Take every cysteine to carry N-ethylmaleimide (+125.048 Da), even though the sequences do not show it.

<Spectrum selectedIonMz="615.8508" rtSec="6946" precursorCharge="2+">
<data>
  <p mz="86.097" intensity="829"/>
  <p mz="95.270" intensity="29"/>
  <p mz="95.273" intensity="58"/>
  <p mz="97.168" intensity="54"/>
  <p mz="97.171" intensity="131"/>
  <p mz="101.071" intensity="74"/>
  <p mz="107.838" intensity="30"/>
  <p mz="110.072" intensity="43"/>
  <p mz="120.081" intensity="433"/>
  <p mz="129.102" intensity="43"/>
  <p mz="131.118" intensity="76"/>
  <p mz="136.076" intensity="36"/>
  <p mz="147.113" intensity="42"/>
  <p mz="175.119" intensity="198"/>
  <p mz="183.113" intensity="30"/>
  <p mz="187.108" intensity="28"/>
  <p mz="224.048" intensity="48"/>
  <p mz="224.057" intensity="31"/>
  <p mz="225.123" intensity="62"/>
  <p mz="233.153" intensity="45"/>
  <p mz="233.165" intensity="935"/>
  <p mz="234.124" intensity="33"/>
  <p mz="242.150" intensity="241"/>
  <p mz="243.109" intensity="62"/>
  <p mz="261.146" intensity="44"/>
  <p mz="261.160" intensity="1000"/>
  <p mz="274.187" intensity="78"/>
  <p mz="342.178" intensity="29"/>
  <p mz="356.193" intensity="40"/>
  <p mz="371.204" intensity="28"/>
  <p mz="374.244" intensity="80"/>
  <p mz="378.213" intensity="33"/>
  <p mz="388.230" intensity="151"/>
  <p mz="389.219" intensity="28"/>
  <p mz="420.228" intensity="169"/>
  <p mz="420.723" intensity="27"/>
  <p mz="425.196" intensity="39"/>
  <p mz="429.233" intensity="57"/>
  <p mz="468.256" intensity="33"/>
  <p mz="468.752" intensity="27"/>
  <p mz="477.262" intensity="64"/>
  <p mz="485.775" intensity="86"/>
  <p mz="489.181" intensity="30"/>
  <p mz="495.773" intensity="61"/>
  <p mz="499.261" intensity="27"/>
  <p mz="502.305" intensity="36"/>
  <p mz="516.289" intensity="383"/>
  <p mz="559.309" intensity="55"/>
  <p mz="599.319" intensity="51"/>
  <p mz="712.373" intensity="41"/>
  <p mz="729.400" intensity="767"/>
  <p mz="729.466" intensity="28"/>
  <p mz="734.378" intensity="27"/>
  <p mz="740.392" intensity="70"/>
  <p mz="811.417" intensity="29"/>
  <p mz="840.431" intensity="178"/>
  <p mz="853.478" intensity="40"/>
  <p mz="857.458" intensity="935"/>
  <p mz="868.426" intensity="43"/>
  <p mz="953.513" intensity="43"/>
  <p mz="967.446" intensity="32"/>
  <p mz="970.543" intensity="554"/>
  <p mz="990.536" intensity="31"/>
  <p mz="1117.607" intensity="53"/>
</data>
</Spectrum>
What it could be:
1. LFIQNVQNVR - almost certain
Mods: none
Theoretical neutral mass: 1229.6881 Da
Precursor mass error: -0.8 ppm
Backbone bonds with an ion: 8 of 9
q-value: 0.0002
Protein match: Presequence protease, mitochondrial (CG3107, Q9V9E3)
Position in protein: 599-608
Residues the ladder does not order: N5-V6
Peak labels: 175.119 = y1 +R, 274.187 = y2 +V, 388.230 = y3 +N, 516.289 = y4 +Q, 729.400 = y6 +NV, 857.458 = y7 +Q, 429.233 = y7(2+), 970.543 = y8 +I, 485.775 = y8(2+), 1117.607 = y9 +F, 559.309 = y9(2+), 261.160 = b2 +LF, 374.244 = b3 +I, 502.305 = b4 +Q, 371.204 = y3-NH3, 499.261 = y4-NH3, 712.373 = y6-NH3, 840.431 = y7-NH3, 420.723 = y7-NH3(2+), 953.513 = y8-NH3, 477.262 = y8-NH3(2+), 599.319 = b5-NH3, 233.165 = a2, 242.150 = internal IQ, 243.109 = internal QN, 342.178 = internal QNV, 356.193 = internal IQN, 389.219 = internal FIQ, 86.097 = imm(L/I), 101.071 = imm(Q), 120.081 = imm(F)

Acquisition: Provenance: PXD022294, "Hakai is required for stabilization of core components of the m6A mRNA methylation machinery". The sample was obtained from Drosophila melanogaster. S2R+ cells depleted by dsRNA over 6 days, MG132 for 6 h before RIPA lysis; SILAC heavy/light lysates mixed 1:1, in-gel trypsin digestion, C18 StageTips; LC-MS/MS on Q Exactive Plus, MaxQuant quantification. Sample details: strain: S2R+; material: cells; genotype: control knockdown (lacZ dsRNA). Digest: trypsin. Spectra were recorded on Q Exactive Plus using HCD fragmentation.